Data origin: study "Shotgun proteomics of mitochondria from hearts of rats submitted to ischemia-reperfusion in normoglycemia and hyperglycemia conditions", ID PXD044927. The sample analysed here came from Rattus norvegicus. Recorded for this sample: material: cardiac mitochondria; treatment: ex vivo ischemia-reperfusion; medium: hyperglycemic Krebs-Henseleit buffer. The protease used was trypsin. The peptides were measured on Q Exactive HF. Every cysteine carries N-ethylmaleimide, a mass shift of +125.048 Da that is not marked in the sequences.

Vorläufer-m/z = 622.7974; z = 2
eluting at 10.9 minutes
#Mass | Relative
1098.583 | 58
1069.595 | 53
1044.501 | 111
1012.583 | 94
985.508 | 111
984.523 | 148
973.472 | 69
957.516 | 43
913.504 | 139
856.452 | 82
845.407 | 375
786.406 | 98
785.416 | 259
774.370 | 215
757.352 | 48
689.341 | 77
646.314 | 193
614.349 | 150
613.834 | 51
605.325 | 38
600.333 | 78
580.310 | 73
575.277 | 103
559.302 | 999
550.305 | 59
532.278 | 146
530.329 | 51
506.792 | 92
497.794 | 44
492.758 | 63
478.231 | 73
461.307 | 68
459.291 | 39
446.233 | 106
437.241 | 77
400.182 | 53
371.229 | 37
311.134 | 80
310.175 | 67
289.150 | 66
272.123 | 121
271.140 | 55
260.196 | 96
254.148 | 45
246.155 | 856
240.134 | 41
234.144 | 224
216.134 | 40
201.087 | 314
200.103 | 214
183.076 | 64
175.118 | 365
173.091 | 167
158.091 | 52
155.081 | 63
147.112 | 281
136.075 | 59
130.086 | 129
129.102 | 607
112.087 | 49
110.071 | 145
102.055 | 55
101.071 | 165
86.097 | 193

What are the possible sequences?
AEAQAQAEAEAR
Confidence: confident

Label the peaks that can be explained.
246.16 y2 | 845.41 y8 | 175.12 y1 | 201.09 b2 | 774.37 y7 | 646.31 y6 | 173.09 a2 | 101.07 imm(Q) | 272.12 b3 | 1044.50 y10 | 446.23 y4 | 575.28 y5 | 478.23 y9-H2O(2+) | 973.47 y9 | 183.08 b2-H2O | 102.06 imm(E) | 271.14 int(AQA) | 400.18 b4 | 158.09 y1-NH3 | 112.09 imm(R-NH3) | 757.35 y7-NH3

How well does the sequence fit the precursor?
The m/z calculates to 622.7969, so the error is +0.8 ppm.